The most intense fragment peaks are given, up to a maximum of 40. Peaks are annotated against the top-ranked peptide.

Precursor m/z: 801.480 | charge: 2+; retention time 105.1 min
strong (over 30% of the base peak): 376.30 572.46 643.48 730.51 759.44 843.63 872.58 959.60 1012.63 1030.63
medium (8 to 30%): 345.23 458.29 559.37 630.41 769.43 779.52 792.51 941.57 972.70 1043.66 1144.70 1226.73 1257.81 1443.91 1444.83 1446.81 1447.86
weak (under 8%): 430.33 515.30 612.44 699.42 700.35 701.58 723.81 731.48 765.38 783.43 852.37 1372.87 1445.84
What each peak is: 376.30 y1 +K[+229.1629], 572.46 y3 +PV, 643.48 y4 +A, 730.51 y5 +S, 843.63 y6 +L, 972.70 y7 +E, 1043.66 y8 +A, 1144.70 y9 +T, 1257.81 y10 +I, 345.23 b1 +[+229.1629]-D, 458.29 b2 +I, 559.37 b3 +T, 630.41 b4 +A, 759.44 b5 +E, 872.58 b6 +L, 959.60 b7 +S, 1030.63 b8 +A, 1226.73 b10 +PV, 612.44 b4-H2O, 941.57 b7-H2O, 1012.63 b8-H2O, 430.33 a2, 792.51 prec-H2O(2+)
Sequence: [+229.1629]-DITAELSAPVK[+229.1629] (confidence 99%)
Mods: a TMT 6/10/11-plex tag on the N-terminus and a TMT 6/10/11-plex tag on K11
Chemical formula: C66[13C]8H126N14[15N]2O22
Monoisotopic mass: 1600.9442 Da
Neutral mass: 1600.945 Da

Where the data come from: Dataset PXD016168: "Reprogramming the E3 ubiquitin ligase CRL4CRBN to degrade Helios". Sample origin: Homo sapiens. Protein cleavage by trypsin. Mass spectrometer: Orbitrap Fusion Lumos. Fragmentation method: CID. Fragments were measured at unit resolution, so match them within 0.5 m/z.